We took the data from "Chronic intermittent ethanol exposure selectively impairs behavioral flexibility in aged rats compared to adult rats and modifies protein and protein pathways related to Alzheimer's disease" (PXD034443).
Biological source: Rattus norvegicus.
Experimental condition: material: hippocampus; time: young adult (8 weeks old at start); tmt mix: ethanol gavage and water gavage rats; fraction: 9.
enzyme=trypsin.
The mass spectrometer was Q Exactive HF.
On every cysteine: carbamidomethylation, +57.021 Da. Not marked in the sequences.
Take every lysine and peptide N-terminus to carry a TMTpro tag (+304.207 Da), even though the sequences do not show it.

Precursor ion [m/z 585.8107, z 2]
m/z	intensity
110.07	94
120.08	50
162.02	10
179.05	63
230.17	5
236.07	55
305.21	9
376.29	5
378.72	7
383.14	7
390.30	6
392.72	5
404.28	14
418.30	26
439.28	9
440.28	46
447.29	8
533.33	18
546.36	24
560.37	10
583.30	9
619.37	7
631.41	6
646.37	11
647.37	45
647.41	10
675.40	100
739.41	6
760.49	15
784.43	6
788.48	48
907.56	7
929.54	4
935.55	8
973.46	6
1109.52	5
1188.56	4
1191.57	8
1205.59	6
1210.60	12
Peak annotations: 179.05 = y(1) | 236.07 = y(2) | 383.14 = y(3) | 418.30 = b(1) | 546.36 = b(2) | 675.40 = b(3) | 788.48 = b(4) | 935.55 = b(5) | 390.30 = a(1) | 647.41 = a(3) | 760.49 = a(4) | 907.56 = a(5) | 120.08 = imm. F | 305.21 = cleaved tag
Proposed peptides:
  LQELFGC (confidence 0.99)
Modified residues: only the fixed ones | Molecular formula: C46[13C]7H84N10[15N]2O15S | Calculated mass: 1169.6075 Da | Precursor mass error: -0.6 ppm | Explained intensity: 54% | Specificity: one end was not made by the enzyme | Residues whose order the peaks leave open: none